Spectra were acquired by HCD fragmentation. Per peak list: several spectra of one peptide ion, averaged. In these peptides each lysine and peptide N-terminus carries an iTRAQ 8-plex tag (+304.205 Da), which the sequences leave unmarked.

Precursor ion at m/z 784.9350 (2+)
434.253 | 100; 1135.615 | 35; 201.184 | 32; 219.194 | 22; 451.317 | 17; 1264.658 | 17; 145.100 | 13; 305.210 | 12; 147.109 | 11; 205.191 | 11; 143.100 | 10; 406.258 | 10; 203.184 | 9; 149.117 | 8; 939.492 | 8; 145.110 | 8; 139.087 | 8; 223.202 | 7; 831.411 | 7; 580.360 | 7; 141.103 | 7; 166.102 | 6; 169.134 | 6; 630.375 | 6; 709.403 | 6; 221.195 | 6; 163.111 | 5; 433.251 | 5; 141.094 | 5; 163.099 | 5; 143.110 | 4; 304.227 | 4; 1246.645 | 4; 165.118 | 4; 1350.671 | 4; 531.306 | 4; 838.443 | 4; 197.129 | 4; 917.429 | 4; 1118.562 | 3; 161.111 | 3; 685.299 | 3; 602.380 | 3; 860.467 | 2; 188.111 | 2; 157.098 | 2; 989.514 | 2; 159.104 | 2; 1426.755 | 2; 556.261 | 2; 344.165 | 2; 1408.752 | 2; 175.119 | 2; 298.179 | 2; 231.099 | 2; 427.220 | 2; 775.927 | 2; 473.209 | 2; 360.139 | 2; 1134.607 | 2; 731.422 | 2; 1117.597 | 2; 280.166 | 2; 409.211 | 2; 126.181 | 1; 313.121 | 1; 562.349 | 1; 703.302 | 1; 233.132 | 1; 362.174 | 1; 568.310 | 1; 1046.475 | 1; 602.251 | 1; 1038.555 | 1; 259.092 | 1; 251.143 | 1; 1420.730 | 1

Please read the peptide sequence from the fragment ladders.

A neutral mass of 1567.855 Da follows from the precursor at m/z 784.9350 with charge 2+.

y ladder as read from the C-terminus, with water plus a proton (19.018) as the base:
y1 451.317: +432.299 = K(+304.21)
y2 580.360: +129.043 = E
y3 709.403: +129.043 = E
y4 838.443: +129.040 = E
y5 939.492: +101.049 = T
y6 1038.555: +99.063 = V
y7 1135.615: +97.060 = P
Going from the last y ion to the whole peptide (MH+): 433.25 = E with the terminal +304.21

b series, reading in from the N-terminus, initial value a proton (1.007):
b1 434.253: +433.246 = E with the terminal +304.21
b2 531.306: +97.053 = P
b3 630.375: +99.069 = V
b4 731.422: +101.047 = T
b5 860.467: +129.045 = E
b6 989.514: +129.047 = E
Last b ion to MH+ minus water: 561.34 = possibly E + K(+304.21) (order not shown)

The match is the peptide EPVTEEEK. Its calculated mass is 1567.855 Da.

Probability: 99%
What each peak is: 451.317 y1, 580.360 y2, 709.403 y3, 838.443 y4, 939.492 y5, 1038.555 y6, 1135.615 y7, 568.310 y7 2+, 434.253 b1, 531.306 b2, 630.375 b3, 731.422 b4, 860.467 b5, 989.514 b6, 562.349 y2-H2O, 1117.597 y7-H2O, 406.258 a1, 602.380 a3, 775.927 prec-H2O 2+, 169.134 internal PV-CO, 197.129 internal PV, 231.099 internal TE, 259.092 internal EE, 280.166 internal PVT-H2O, 298.179 internal PVT, 360.139 internal TEE, 427.220 internal PVTE, 556.261 internal PVTEE, 685.299 internal PVTEEE, 305.210 whole tag